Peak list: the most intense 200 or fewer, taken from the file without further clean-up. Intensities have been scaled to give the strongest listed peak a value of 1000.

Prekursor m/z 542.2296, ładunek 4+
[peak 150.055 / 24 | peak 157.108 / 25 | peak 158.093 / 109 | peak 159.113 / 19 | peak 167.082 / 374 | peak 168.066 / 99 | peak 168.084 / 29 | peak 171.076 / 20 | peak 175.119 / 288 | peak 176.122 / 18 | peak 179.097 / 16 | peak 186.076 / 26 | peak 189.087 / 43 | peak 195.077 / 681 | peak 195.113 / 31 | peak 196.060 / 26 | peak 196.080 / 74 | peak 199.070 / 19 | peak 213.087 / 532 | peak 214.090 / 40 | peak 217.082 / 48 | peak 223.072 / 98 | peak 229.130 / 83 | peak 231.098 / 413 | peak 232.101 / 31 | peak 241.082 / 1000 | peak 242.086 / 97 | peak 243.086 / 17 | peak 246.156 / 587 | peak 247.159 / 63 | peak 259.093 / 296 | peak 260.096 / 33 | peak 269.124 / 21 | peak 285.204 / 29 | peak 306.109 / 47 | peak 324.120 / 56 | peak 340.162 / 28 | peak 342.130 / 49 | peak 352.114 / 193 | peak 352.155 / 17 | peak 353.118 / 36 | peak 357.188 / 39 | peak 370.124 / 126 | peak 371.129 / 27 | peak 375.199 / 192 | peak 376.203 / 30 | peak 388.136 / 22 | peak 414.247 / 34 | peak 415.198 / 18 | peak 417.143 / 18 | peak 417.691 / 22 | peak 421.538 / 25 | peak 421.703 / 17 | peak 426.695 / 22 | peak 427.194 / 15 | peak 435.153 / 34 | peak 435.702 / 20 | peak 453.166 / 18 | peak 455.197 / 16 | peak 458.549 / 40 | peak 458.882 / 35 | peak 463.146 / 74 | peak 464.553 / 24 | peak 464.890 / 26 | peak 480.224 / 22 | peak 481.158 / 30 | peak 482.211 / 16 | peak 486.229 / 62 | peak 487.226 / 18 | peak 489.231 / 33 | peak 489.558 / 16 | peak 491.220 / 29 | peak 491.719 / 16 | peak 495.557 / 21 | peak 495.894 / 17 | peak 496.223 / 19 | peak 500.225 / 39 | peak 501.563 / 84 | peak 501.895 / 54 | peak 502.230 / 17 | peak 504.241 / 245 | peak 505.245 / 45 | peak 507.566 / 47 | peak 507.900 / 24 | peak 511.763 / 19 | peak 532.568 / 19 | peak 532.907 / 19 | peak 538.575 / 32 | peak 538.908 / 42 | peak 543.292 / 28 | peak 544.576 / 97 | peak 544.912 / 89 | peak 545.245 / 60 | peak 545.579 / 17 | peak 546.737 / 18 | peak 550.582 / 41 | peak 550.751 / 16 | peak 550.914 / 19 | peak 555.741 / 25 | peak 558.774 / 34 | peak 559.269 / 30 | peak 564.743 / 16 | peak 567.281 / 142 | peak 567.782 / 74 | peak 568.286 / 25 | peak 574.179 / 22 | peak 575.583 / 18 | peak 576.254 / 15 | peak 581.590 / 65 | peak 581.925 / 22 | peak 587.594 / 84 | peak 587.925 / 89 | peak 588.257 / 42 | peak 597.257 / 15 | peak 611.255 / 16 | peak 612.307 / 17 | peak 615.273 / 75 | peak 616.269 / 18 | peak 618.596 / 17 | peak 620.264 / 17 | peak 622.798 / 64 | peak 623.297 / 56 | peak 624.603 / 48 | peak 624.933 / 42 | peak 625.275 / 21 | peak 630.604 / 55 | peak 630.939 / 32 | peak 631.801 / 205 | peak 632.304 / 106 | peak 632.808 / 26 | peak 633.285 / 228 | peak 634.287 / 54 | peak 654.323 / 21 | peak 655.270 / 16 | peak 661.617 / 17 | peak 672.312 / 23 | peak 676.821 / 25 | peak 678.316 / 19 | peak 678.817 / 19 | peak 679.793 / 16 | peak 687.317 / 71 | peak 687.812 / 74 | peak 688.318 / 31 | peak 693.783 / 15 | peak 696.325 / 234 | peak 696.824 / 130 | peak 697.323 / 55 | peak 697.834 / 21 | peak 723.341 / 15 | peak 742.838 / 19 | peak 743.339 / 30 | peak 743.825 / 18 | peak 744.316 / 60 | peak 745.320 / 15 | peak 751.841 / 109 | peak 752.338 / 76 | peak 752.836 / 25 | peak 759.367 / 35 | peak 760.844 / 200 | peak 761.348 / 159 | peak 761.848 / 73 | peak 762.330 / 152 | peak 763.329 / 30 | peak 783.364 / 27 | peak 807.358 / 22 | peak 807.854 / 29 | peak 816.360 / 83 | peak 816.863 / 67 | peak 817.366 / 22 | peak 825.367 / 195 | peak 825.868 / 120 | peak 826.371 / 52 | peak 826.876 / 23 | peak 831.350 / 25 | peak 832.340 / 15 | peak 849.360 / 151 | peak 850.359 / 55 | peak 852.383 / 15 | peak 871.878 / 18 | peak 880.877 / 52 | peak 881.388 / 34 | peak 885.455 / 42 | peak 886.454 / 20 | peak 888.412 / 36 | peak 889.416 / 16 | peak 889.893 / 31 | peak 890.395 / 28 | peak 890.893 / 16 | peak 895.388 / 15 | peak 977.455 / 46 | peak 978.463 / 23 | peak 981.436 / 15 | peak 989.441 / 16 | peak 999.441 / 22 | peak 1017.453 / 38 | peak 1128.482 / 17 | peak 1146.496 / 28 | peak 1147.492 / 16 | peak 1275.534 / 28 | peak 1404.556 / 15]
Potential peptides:
- EEEEEEEERKSEEEEAR [very strong]
Molecular formula: C84H132N24O43
Monoisotopic mass: 2164.8880 Da
Precursor mass error: +0.6 ppm
Share of listed intensity explained: 60%
Cleavages seen: 15 of 16
Order taken from the database: none
Explained peaks:
mz,ion
157.108,y1-H2O
158.093,y1-NH3
175.119,y1
176.122,y1 isotope
179.097,y3-H2O^2
189.087,int SE-CO
199.070,int SE-H2O
217.082,int SE
229.130,y2-NH3
231.098,a2
232.101,a2 isotope
241.082,b2-H2O
242.086,b2-H2O isotope
246.156,y2
247.159,y2 isotope
259.093,b2
260.096,b2 isotope
285.204,int RK
357.188,y3-H2O
370.124,b3-H2O
371.129,b3-H2O isotope
375.199,y3
376.203,y3 isotope
388.136,b3
414.247,int ERK
421.538,y10^3
464.553,y11^3
464.890,y11^3 isotope
480.224,y8-H2O^2
486.229,y4-H2O
489.231,y8^2
504.241,y4
505.245,y4 isotope
507.566,y12^3
507.900,y12^3 isotope
543.292,int EERK
550.582,y13^3
550.914,y13^3 isotope
558.774,y9-NH3^2
567.281,y9^2
567.782,y9^2 isotope
568.286,y9^2 2nd isotope
615.273,y5-H2O
622.798,y10-H2O^2
623.297,y10-H2O^2 isotope
631.801,y10^2
632.304,y10^2 isotope
632.808,y10^2 2nd isotope
633.285,y5
634.287,y5 isotope
687.317,y11-H2O^2
687.812,y11-NH3^2
688.318,y11-NH3^2 isotope
693.783,b11-H2O^2
696.325,y11^2
696.824,y11^2 isotope
697.323,y11^2 2nd isotope
744.316,y6-H2O
745.320,y6-H2O isotope
751.841,y12-H2O^2
752.338,y12-H2O^2 isotope
752.836,y12-H2O^2 2nd isotope
760.844,y12^2
761.348,y12^2 isotope
761.848,y12^2 2nd isotope
762.330,y6
763.329,y6 isotope
816.360,y13-H2O^2
816.863,y13-H2O^2 isotope
817.366,y13-H2O^2 2nd isotope
825.367,y13^2
825.868,y13^2 isotope
826.371,y13^2 2nd isotope
826.876,y13^2 3rd isotope
831.350,y7-H2O
832.340,y7-NH3
849.360,y7
850.359,y7 isotope
880.877,y14-H2O^2
889.893,y14^2
890.395,y14^2 isotope
890.893,y14^2 2nd isotope
977.455,y8
978.463,y8 isotope

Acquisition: The protein sample was treated with trypsin for digestion. The method of fragmentation was HCD.